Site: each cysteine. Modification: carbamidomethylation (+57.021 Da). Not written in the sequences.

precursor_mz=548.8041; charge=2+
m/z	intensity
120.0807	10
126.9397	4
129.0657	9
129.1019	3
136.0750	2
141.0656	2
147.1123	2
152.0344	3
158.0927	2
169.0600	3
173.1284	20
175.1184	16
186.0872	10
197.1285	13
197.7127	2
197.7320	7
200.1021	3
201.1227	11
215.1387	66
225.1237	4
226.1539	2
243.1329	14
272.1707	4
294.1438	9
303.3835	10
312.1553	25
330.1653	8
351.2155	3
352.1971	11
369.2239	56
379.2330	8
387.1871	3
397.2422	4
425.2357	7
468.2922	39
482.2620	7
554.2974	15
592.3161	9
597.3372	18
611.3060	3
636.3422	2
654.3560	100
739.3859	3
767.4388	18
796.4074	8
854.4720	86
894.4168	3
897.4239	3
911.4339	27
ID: EISLGEVPPR (prob. 99%)
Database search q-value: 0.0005; Measured neutral mass: 1095.594 Da; Residues whose order the peaks leave open: E1-I2
Peak annotations: 158.09 is y1-NH3; 173.13 is int. IS-CO; 175.12 is y1; 197.13 is int. VP; 201.12 is int. IS; 215.14 is a2; 225.12 is b2-H2O; 243.13 is b2; 272.17 is y2; 312.16 is b3-H2O; 330.17 is b3; 351.22 is y3-H2O; 352.20 is y3-NH3; 369.22 is y3; 387.19 is int. SLGE; 425.24 is b4-H2O; 468.29 is y4; 482.26 is b5-H2O; 597.34 is y5; 611.31 is b6-H2O; 636.34 is y6-H2O; 654.36 is y6; 767.44 is y7; 854.47 is y8

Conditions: The protease here was trypsin. Acquired with HCD fragmentation.